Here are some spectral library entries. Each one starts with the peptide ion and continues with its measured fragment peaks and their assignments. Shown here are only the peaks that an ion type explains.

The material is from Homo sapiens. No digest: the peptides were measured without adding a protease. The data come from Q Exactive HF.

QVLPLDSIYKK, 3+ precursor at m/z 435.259
[101.071, 15%] a1;
[129.102, 100%] y1-H2O;
[130.086, 20%] y1-NH3;
[136.076, 40%] immonium Y;
[147.113, 23%] y1;
[200.140, 29%] a2;
[210.124, 10%] b2-H2O;
[228.134, 10%] b2;
[275.208, 13%] y2;
[316.150, 8%] internal-LDS;
[323.207, 36%] b3-H2O;
[326.171, 11%] internal-PLD;
[341.218, 8%] b3;
[420.257, 8%] b4-H2O;
[438.273, 24%] b4;
[482.278, 26%] y8^2+;
[551.354, 9%] b5;
[638.382, 11%] y5;
[648.368, 7%] b6-H2O;
[753.413, 28%] b7;
[866.492, 14%] b8
Probability correct: 99%